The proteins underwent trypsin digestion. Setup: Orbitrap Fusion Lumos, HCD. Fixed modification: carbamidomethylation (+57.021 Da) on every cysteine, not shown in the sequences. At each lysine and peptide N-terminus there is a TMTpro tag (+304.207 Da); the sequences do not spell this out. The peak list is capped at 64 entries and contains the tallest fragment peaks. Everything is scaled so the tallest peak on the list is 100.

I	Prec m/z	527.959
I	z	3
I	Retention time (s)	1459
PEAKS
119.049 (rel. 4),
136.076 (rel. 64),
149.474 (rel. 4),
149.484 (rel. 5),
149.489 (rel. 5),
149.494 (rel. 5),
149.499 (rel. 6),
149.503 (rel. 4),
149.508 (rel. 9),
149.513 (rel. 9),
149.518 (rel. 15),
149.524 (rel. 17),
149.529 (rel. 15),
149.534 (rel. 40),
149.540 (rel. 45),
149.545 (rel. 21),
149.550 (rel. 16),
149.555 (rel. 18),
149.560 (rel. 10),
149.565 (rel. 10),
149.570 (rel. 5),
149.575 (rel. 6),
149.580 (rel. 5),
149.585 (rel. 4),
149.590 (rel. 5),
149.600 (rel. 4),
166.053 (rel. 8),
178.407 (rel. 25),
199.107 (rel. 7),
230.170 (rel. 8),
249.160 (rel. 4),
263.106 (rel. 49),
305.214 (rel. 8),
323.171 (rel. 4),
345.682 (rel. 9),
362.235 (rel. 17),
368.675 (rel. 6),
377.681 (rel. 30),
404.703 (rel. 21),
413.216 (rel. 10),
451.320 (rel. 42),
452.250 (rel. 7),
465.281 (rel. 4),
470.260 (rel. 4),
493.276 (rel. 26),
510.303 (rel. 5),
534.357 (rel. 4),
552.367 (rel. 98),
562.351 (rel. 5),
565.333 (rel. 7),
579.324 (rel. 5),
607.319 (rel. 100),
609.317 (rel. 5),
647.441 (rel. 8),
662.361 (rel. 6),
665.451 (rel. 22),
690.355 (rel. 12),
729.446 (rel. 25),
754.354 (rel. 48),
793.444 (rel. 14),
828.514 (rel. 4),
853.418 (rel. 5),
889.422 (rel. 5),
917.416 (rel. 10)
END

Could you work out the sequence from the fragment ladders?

A precursor at m/z 527.959 with charge 3+ means a neutral mass of 1580.855 Da.

y series, read from the C-terminus, starting from water plus a proton (19.018):
y1 451.320: +432.302 = K(+304.21)
y2 552.367: +101.047 = T
y3 665.451: +113.084 = L/I
y4 828.514: +163.063 = Y
End of the y ladder to MH+: 753.35 = unidentified residues

The b-ion series, read from the N-terminus, with a start of 1.007 (one proton):
b1 362.235: +361.228 = G with the terminal +304.21
b2 493.276: +131.041 = M
b3 607.319: +114.043 = N
b4 754.354: +147.035 = M(+15.99)
b5 917.416: +163.062 = Y
Remainder from the last b ion to MH+ minus water: 646.44 = unidentified residues

The peptide in the match is GMNM(ox)YLTK, at 1580.855 Da by calculation. The steps do not tell L from I, so the letters chosen there are not shown by the ladders.

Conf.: high
Annotated peaks: 451.320 -> y1+ +K | 552.367 -> y2+ +T | 665.451 -> y3+ +L | 828.514 -> y4+ +Y | 362.235 -> b1+ +G | 493.276 -> b2+ +M | 607.319 -> b3+ +N | 754.354 -> b4+ +M(ox) | 917.416 -> b5+ +Y | 534.357 -> y2-H2O+ | 647.441 -> y3-H2O+ | 690.355 -> b4-CH4SO+ | 853.418 -> b5-CH4SO+ | 465.281 -> a2+ | 579.324 -> a3+ | 889.422 -> a5+ | 136.076 -> Imm-Y | 305.214 -> intact tag